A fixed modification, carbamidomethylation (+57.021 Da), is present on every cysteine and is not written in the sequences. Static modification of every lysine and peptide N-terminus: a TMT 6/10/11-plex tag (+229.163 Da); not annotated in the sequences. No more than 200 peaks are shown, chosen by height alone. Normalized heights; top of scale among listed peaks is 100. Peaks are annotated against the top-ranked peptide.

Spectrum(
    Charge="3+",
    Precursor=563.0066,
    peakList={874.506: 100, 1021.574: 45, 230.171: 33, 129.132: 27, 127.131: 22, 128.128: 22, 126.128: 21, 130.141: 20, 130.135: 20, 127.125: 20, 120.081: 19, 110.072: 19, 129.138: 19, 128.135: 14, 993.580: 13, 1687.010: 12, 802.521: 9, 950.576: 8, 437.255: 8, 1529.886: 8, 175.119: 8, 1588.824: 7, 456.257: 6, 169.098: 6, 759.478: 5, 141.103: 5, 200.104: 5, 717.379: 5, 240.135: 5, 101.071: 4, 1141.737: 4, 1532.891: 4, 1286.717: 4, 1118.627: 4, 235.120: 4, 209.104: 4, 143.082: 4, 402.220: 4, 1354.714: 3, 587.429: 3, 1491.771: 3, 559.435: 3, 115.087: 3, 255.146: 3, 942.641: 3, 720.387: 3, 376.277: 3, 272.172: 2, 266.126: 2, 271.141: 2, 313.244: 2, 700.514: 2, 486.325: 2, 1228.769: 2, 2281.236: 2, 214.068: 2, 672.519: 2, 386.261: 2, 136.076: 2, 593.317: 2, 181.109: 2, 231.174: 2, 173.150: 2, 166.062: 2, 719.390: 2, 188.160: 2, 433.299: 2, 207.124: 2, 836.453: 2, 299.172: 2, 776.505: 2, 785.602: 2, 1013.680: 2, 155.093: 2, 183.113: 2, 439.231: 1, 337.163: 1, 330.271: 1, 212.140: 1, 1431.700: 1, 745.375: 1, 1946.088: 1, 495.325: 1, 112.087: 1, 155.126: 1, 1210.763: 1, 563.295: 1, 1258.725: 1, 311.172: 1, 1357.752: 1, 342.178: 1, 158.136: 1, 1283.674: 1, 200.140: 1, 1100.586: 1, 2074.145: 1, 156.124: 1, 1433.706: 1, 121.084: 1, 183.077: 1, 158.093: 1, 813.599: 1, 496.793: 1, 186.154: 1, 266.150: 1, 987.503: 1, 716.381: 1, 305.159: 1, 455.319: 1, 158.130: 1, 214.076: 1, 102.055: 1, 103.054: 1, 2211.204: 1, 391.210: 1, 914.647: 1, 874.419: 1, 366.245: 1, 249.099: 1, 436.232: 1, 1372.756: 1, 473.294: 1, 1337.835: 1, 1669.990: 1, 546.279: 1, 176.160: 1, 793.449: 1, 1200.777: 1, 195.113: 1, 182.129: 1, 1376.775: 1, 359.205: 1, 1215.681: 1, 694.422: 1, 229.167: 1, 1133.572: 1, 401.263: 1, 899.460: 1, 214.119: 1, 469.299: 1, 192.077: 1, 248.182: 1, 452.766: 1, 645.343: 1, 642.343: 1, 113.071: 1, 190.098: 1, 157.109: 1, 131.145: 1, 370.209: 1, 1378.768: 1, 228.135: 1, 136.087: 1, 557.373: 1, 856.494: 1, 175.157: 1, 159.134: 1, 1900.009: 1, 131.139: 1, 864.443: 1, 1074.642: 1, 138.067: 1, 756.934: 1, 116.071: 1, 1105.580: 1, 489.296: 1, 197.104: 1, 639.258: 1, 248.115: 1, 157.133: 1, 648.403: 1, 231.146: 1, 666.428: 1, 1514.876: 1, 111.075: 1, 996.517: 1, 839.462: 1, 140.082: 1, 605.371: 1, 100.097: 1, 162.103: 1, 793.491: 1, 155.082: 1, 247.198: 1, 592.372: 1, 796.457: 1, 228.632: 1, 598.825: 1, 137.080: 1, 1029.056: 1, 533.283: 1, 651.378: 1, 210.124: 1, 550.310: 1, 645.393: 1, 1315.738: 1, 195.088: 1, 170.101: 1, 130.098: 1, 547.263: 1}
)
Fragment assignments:
175.119  y1 +R
546.279  y4 +SHF
745.375  y6 +AQ
874.419  y7 +E
987.503  y8 +L
1100.586  y9 +L
587.429  b1 +K
700.514  b2 +L
813.599  b3 +L
942.641  b4 +E
1013.680  b5 +A
1141.737  b6 +Q
1228.769  b7 +S
157.109  y1-H2O
158.093  y1-NH3
305.159  y2-NH3
1210.763  b7-H2O
559.435  a1
672.519  a2
785.602  a3
914.647  a4
1200.777  a7
1687.010  prec
101.071  imm Q
102.055  imm E
110.072  imm H
112.087  imm R-NH3
120.081  imm F
230.171  tag ion
126.128  reporter
127.125  reporter
127.131  reporter
128.128  reporter
128.135  reporter
129.132  reporter
129.138  reporter
130.135  reporter
130.141  reporter
131.139  reporter
131.145  reporter
111.075  imm H M+1
121.084  imm F M+1
231.174  tag ion M+1
Suggested sequence: KLLEAQSHFR (high)
Monoisotopic mass: 1685.9983 Da
Mass error: -0.2 ppm
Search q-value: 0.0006
Source protein: Spectrin alpha chain, non-erythrocytic 1 (SPTAN1, Q13813)
Protein positions: 2078-2087
Organism: Homo sapiens
Precursor neutral mass: 1685.998 Da

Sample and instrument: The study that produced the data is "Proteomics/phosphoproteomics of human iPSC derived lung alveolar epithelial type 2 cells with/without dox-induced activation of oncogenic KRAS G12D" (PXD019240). The sample was sourced from Homo sapiens. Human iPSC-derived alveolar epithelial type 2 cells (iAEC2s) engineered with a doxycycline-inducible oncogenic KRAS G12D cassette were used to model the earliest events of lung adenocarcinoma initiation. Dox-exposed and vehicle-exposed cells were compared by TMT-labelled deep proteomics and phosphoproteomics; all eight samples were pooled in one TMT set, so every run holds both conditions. Conditions of this sample: strain: iPSC line with NKX2-1 GFP and SFTPC tdTomato reporters; material: iPSC-derived alveolar epithelial type 2 cells; genotype: doxycycline-inducible KRAS G12D in AAVS1; extract: whole proteome; tmt mix: doxycycline vs vehicle. Protease: trypsin. Analysis was carried out on Q Exactive HF-X. Processing: isotope clusters collapsed and converted to charge 1; other peaks left as measured.